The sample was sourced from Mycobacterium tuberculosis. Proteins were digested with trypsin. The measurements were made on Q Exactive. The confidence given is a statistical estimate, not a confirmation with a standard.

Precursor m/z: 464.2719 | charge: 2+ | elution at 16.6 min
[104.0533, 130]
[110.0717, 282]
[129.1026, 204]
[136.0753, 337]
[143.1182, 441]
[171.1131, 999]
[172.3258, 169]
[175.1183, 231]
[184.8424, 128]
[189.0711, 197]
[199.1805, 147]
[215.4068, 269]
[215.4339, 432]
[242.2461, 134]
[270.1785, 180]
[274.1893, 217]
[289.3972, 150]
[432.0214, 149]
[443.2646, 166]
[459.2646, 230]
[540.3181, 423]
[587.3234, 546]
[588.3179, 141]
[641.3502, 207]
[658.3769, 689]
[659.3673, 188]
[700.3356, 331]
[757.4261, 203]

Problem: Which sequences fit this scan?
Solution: VAVAGAGAVGR (high)

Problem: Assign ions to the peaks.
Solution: a2 (143.1182), b2 (171.1131), y1 (175.1183), b3 (270.1785), y5 (459.2646), y7 (587.3234), y9 (757.4261)

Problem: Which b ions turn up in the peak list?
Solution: b2 and b3.